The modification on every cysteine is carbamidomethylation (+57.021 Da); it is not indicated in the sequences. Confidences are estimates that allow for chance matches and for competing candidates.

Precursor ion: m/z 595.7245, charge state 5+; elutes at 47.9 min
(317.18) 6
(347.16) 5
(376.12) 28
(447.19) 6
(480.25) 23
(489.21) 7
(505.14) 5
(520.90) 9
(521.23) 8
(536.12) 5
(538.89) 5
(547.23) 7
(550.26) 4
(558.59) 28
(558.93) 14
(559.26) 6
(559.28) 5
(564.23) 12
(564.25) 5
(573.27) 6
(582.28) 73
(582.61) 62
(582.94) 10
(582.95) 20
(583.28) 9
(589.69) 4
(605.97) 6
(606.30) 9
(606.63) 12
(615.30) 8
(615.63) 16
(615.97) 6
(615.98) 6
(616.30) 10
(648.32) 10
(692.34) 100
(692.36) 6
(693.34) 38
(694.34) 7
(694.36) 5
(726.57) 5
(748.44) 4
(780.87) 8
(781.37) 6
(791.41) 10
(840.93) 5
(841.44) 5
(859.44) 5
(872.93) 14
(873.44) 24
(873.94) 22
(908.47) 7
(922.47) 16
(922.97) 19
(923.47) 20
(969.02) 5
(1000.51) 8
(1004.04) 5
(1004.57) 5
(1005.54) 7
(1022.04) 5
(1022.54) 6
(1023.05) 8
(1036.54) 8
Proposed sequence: M(ox)RIAEVYHGRLAM(ox)LAVVGALVPDYLGK
How sure: 98%
Modified residues: oxidation on M1 and oxidation on M13
Calculated monoisotopic mass: 2973.5932 Da
Explained intensity: 37%
Backbone bonds with an ion: 10 of 26
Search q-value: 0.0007
Residues whose order the peaks leave open: M1-R10, L11-M13, V17-G18, A19-L20, P22-D23, L25-K27
Fragment assignments:
(317.18) 6 <y3>
(347.16) 5 <?>
(376.12) 28 <?>
(447.19) 6 <?>
(480.25) 23 <y4>
(489.21) 7 <?>
(505.14) 5 <?>
(520.90) 9 <?>
(521.23) 8 <b13^3+>
(536.12) 5 <?>
(538.89) 5 <?>
(547.23) 7 <?>
(550.26) 4 <?>
(558.59) 28 <?>
(558.93) 14 <b14^3+>
(559.26) 6 <?>
(559.28) 5 <?>
(564.23) 12 <?>
(564.25) 5 <?>
(573.27) 6 <?>
(582.28) 73 <b15^3+>
(582.61) 62 <?>
(582.94) 10 <?>
(582.95) 20 <?>
(583.28) 9 <?>
(589.69) 4 <?>
(605.97) 6 <?>
(606.30) 9 <?>
(606.63) 12 <?>
(615.30) 8 <?>
(615.63) 16 <b10^2+ or b16^3+>
(615.97) 6 <?>
(615.98) 6 <?>
(616.30) 10 <?>
(648.32) 10 <?>
(692.34) 100 <y6>
(692.36) 6 <?>
(693.34) 38 <?>
(694.34) 7 <?>
(694.36) 5 <?>
(726.57) 5 <?>
(748.44) 4 <?>
(780.87) 8 <?>
(781.37) 6 <?>
(791.41) 10 <y7>
(840.93) 5 <?>
(841.44) 5 <?>
(859.44) 5 <?>
(872.93) 14 <b15^2+>
(873.44) 24 <?>
(873.94) 22 <y17^2+>
(908.47) 7 <?>
(922.47) 16 <?>
(922.97) 19 <b16^2+>
(923.47) 20 <?>
(969.02) 5 <?>
(1000.51) 8 <b18^2+>
(1004.04) 5 <?>
(1004.57) 5 <?>
(1005.54) 7 <?>
(1022.04) 5 <?>
(1022.54) 6 <?>
(1023.05) 8 <?>
(1036.54) 8 <?>

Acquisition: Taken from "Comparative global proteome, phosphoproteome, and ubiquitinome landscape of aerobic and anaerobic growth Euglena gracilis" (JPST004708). Taxonomy: Euglena gracilis. Conditions of this sample: strain: NIES-48; material: cells; treatment: aerobic; medium: nitrogen-free modified Cramer-Myers medium pH 3.5; extract: K-epsilon-GG ubiquitin remnant peptide enrichment; method: timsTOF HT, 60 min gradient, DDA. Digestion enzyme: trypsin. Fragment m/z values are accurate only to about 0.5.